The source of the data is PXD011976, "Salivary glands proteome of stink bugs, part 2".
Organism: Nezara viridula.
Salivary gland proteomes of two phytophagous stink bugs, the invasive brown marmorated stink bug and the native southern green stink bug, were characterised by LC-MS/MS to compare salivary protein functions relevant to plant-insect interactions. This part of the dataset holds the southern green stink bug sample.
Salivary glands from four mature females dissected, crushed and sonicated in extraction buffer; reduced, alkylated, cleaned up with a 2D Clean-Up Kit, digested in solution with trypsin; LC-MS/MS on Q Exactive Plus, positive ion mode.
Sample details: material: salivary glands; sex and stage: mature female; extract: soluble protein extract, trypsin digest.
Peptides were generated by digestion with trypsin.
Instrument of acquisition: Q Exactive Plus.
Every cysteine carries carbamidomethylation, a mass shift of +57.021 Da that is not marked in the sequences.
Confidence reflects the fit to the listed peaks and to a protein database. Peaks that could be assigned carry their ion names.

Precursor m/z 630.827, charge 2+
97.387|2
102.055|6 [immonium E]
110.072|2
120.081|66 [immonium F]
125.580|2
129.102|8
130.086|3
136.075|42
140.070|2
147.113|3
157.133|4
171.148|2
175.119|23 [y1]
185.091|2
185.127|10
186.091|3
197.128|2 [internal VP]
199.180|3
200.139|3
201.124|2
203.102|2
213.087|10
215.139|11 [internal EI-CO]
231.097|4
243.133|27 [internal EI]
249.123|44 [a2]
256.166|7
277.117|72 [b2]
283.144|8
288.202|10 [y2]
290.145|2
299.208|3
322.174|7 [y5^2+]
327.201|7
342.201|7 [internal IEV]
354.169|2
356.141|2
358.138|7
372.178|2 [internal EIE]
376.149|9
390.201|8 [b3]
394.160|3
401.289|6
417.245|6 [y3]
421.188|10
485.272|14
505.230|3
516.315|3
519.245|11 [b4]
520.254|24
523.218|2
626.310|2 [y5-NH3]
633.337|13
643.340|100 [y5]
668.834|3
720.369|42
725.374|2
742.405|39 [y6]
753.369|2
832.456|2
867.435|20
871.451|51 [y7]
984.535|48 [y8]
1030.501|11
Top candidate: FEIEVPEELR
Confidence in the match: confident
Other possibilities: none found
Elemental formula: C57H89N13O19
Bonds covered: 7 of 9
Source protein: Agenet-like domain-containing protein (NEZAVI_LOCUS13491, A0A9P0HP43)
Position in protein: 127-136
Species: Nezara viridula
Stretches of unproven order: F1-E2, P6-E7
Apparently also in the isolation window: ETYFSIVMDR (2+), giving 231.097 -> b2 | 290.145 -> y2 | 394.160 -> b3 | 421.188 -> y3 | 520.254 -> y4 | 633.337 -> y5 | 720.369 -> y6 | 867.435 -> y7 | 1030.501 -> y8